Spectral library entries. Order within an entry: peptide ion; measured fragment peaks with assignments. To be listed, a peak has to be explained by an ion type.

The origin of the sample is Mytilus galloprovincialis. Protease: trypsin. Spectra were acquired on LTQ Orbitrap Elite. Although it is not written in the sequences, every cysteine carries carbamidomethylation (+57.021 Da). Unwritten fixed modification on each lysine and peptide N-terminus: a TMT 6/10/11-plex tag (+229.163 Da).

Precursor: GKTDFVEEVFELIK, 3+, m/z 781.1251
102.055 <4> immonium E
120.081 <26> immonium F
230.170 <62> intact tag
358.161 <4> int. VEE
376.187 <7> int. FVE
376.275 <57> y1
489.359 <49> y2
505.229 <4> int. FVEE
602.442 <33> y3
713.477 <5> y4-H2O
731.487 <33> y4
860.522 <100> b4
878.552 <39> y5
979.599 <8> a5
1007.590 <38> b5
1078.667 <21> a6
1106.658 <32> b6
1217.695 <5> b7-H2O
1235.704 <81> b7
1336.740 <40> a8
1364.750 <73> b8
1463.812 <19> b9
P(correct): 99%

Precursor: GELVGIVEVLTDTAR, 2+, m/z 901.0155
158.092 <22> y1-NH3
175.119 <73> y1
230.170 <86> intact tag
347.203 <92> y3
388.239 <40> a2
416.233 <100> b2
501.320 <23> a3
529.316 <57> b3
628.383 <33> b4
685.408 <61> b5
798.489 <54> b6
1026.592 <35> b8
1173.635 <35> y11
P(correct): 99%

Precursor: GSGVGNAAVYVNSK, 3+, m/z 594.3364
136.075 <44> immonium Y
230.170 <100> intact tag
376.275 <41> y1
431.245 <7> b3
463.307 <13> y2
530.311 <14> b4
577.349 <30> y3
587.333 <33> b5
676.416 <14> y4
701.376 <53> b6
772.417 <25> b7
839.481 <9> y5
843.451 <35> b8
942.521 <10> b9
P(correct): 99%